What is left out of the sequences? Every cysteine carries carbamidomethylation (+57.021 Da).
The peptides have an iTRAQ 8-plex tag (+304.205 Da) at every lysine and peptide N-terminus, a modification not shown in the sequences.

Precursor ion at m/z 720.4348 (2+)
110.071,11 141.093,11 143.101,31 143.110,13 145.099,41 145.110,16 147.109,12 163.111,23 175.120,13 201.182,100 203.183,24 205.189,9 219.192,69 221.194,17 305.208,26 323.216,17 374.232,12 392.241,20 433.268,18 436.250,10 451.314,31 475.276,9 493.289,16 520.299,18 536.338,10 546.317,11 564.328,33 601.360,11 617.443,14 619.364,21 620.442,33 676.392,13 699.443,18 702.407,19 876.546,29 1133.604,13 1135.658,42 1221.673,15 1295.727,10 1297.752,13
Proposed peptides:
  STAPSLQK (0.95)
Mods: only the fixed ones; Molecular formula: C49[13C]14H110N16[15N]2O19; Error: -3.8 ppm; Organism: Penaeus vannamei; Neutral mass: 1438.855 Da; Order not shown by the fragments: P4-Q7
Peak identities: 451.31 [y1 +K], 876.55 [y5], 392.24 [b1 +S], 493.29 [b2 +T], 564.33 [b3 +A], 475.28 [b2-H2O], 546.32 [b3-H2O], 305.21 [whole tag]

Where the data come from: Sample: Penaeus vannamei. Digested with trypsin. Acquisition was done on Q Exactive HF.